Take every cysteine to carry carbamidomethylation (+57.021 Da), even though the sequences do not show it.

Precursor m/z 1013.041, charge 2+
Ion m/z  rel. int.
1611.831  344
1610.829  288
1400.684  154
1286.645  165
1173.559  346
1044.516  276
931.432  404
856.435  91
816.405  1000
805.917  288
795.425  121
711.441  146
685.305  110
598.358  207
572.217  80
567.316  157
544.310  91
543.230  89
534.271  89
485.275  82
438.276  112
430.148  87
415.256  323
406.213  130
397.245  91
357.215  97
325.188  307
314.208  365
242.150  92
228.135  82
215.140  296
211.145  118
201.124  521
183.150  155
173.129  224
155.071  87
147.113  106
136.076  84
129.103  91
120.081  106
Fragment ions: 129.103 = y1-H2O | 147.113 = y1 | 173.129 = a2 | 183.150 = internal PL-CO | 201.124 = b2 | 211.145 = internal PL | 215.140 = internal LT | 228.135 = internal LN | 314.208 = b3 | 325.188 = internal PLN | 397.245 = b4-H2O | 406.213 = y3 | 415.256 = b4 | 534.271 = y4 | 567.316 = internal PLNLE | 805.917 = y14^2 | 816.405 = y7 | 856.435 = y15^2 | 931.432 = y8 | 1044.516 = y9 | 1173.559 = y10 | 1286.645 = y11 | 1400.684 = y12 | 1610.829 = y14 | 1611.831 = y14 13C
Interpretation: SLLTPLNLEIDPNAQCVK
P(correct): 0.99
Molecular formula: C88H149N23O29S
Theoretical neutral mass: 2024.0612 Da
Bond coverage: 12 of 17
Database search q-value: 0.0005
Neutral mass: 2024.067 Da

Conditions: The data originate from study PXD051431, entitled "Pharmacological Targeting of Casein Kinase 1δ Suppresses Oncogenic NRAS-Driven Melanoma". The origin of the sample is Homo sapiens. Conditions of this sample: strain: SK-MEL-103; material: cells; treatment: bait: FLAG-S-NRAS Q61R; extract: tandem affinity purification (anti-FLAG then S-protein). The digest was prepared with trypsin. The instrument was Q Exactive, and the fragmentation method was HCD.